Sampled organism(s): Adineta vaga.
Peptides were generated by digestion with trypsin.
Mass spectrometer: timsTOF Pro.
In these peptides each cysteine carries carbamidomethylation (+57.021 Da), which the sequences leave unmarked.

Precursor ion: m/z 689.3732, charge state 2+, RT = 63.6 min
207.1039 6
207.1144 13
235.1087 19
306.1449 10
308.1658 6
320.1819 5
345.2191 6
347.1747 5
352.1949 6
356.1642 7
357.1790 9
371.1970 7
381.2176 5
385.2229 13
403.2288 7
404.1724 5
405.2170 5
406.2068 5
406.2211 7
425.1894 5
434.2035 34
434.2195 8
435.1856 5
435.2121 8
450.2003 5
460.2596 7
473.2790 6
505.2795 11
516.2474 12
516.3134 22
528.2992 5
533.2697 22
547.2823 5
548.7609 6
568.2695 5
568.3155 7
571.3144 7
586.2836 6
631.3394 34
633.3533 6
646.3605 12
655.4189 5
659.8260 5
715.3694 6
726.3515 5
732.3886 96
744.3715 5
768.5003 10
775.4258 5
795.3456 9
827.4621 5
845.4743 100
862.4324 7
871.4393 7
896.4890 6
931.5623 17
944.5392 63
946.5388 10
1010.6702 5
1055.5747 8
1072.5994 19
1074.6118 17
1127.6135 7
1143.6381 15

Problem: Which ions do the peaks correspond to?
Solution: 207.11 a2, 235.11 b2, 306.14 b3, 357.18 int DLQ, 403.23 y3, 406.21 a4, 434.20 b4, 505.28 a5, 516.25 b5-NH3, 516.31 y4, 533.27 b5, 631.34 y5, 646.36 b6, 715.37 y6-NH3, 732.39 y6, 827.46 y7-H2O, 845.47 y7, 862.43 b8, 944.54 y8, 1055.57 y9-NH3, 1072.60 y9, 1143.64 y10

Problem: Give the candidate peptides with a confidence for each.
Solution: SFAQVLTDLQQK, 99%

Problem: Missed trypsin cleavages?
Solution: Missed sites: 0.

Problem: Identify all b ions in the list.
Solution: b2, b3, b4, b5, b6 and b8.